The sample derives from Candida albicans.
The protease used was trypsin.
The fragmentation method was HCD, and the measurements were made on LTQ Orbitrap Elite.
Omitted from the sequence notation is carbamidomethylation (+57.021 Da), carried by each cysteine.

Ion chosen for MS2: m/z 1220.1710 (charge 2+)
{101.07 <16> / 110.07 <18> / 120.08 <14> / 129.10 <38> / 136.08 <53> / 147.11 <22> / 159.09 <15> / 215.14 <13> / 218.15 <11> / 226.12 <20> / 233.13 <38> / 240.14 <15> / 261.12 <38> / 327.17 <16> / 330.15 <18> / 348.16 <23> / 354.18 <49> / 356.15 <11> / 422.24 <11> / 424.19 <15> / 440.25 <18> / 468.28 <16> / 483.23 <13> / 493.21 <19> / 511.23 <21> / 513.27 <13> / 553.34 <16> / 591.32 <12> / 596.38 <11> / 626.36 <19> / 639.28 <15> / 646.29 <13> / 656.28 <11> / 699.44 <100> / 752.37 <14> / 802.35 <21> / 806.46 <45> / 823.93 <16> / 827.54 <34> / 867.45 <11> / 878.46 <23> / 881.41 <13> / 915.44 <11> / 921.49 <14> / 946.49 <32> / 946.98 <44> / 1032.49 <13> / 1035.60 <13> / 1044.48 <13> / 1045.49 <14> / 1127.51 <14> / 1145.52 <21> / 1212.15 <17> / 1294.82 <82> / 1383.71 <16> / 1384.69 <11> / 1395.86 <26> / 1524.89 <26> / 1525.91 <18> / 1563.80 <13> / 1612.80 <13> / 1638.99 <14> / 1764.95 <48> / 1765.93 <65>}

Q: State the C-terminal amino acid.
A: K (lysine).

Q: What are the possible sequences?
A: YPYSYQLETPGSLIKPQTLIK
Probability: 98%

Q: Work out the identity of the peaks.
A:
ion	m/z
imm(Q)	101.07
y1-H2O	129.10
imm(Y)	136.08
y1	147.11
a2	233.13
b2	261.12
int PQT	327.17
int PYS-H2O	330.15
int PYS	348.16
b3	424.19
int PQTL	440.25
a4	483.23
b4-H2O	493.21
b4	511.23
int PQTLI	553.34
int PGSLIK	596.38
int PYSYQ	639.28
b5-H2O	656.28
y6	699.44
b6	802.35
y7	827.54
b7	915.44
b8	1044.48
b8 isotope	1045.49
b9-H2O	1127.51
b9	1145.52
y12	1294.82
y13	1395.86
b14	1612.80

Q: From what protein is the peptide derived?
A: Acetolactate synthase (ILV2, A0A1D8PJF9), residues 454 to 474.

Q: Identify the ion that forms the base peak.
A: m/z 699.44 = y6; the last 6 residues (PQTLIK), charge 1+.

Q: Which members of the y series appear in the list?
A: y1, y6, y7, y12 and y13.